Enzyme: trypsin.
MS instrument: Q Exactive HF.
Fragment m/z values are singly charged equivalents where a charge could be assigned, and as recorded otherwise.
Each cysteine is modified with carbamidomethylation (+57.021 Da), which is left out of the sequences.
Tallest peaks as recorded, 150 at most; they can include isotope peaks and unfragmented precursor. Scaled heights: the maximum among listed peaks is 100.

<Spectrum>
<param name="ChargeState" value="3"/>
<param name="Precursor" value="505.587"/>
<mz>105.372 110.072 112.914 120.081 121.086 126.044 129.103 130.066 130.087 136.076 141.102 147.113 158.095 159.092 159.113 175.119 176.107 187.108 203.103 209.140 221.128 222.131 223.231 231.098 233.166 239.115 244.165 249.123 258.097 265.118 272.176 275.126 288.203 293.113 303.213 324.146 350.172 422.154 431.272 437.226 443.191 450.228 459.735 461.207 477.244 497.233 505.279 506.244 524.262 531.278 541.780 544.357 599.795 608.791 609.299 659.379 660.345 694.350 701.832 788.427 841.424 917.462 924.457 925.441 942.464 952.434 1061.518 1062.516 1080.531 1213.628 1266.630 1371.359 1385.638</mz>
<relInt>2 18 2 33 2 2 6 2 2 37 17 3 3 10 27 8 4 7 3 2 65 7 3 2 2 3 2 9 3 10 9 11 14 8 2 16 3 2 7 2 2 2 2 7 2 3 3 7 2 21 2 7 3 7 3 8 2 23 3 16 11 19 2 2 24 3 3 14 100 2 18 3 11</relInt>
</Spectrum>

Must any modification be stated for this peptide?
No.

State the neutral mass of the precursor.
A neutral mass of 1513.739 Da follows from (m/z − 1.00728) × 3.

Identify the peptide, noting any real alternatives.
TFSVYEEDLQRK
Probability correct: 99%

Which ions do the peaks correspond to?
| m/z | ion |
|---|---|
| 1080.531 | y8 |
| 221.128 | a2 |
| 136.076 | imm. Y |
| 120.081 | imm. F |
| 159.113 | int(SV-CO) |
| 917.462 | y7 |
| 1266.630 | y10 |
| 788.427 | y6 |
| 1062.516 | y8-H2O |
| 265.118 | int(YE-CO) |
| 249.123 | b2 |
| 293.113 | int(YE) |
| 659.379 | y5 |
| 544.357 | y4 |
| 222.131 | a2 13C |
| 187.108 | int(SV) |
| 431.272 | y3 |
| 129.103 | y1-H2O |
| 147.113 | y1 |
| 350.172 | int(SVY) |
| 121.086 | imm. F 13C |
| 130.087 | y1-NH3 |
| 303.213 | y2 |
| 422.154 | int(YEE) |
| 450.228 | y7-H2O++ |

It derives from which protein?
S-adenosyl-L-methionine-dependent methyltransferase (SMACR_12884, A0A8S8ZBU3), residues 266 to 277; the same sequence is also encoded elsewhere (other genes: 1).

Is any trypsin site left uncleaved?
The enzyme failed to cut after R11, giving a count of 1.